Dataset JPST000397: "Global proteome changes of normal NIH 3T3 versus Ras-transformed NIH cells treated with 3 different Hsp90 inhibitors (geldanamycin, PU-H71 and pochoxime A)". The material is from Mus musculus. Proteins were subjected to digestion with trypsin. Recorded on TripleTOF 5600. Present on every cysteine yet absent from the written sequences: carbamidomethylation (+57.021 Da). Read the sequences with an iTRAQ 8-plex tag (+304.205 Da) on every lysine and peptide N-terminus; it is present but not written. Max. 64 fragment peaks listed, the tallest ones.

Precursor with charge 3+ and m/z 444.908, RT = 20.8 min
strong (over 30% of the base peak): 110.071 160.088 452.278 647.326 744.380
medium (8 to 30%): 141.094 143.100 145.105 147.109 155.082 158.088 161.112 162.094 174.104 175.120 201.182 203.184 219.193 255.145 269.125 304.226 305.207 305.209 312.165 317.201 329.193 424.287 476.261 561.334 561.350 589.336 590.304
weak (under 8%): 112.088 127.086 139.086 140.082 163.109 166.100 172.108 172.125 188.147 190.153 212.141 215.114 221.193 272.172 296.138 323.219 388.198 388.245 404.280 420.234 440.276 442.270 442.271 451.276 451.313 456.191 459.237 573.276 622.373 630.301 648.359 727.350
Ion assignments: 175.120: y1, 272.172: y2, 329.193: y3, 476.261: y4, 590.304: y5, 647.326: y6, 744.380: y7, 452.278: b1, 589.336: b2, 255.145: y2-17, 312.165: y3-17, 459.237: y4-17, 573.276: y5-17, 630.301: y6-17, 727.350: y7-17, 424.287: a1, 561.350: a2, 127.086: int(PG-28), 155.082: int(PG), 269.125: int(PGN), 110.071: Imm-H, 112.088: Imm-R-17
Putative peptide: FHPGNFGPR
Est. probability: 99%
Not ruled out: none in contention
Bonds covered: 8 of 8
Source protein: Small ribosomal subunit protein mS25 (Mrps25, Q9D125)
Species: Mus musculus
Residues the ladder does not order: none